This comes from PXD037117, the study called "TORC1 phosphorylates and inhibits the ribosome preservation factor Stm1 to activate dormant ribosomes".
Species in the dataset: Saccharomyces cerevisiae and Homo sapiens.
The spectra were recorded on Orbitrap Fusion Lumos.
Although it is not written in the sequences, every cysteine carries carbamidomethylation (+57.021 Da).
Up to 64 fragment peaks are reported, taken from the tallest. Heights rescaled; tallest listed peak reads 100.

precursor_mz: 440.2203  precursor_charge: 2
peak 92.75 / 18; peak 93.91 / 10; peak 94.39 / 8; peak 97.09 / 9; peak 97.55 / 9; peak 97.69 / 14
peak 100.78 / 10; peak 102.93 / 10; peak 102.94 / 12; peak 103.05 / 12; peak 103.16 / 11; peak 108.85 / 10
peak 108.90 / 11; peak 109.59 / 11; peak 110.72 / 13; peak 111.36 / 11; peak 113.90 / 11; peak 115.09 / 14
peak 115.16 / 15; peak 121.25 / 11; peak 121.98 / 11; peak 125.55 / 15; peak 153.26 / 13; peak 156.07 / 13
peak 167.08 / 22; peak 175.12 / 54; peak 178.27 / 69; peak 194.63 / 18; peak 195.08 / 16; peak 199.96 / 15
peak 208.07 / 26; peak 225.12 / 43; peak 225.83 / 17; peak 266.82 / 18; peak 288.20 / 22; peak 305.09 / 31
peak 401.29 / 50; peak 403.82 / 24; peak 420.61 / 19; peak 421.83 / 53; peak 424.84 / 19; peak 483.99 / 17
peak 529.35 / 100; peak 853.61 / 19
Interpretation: unassigned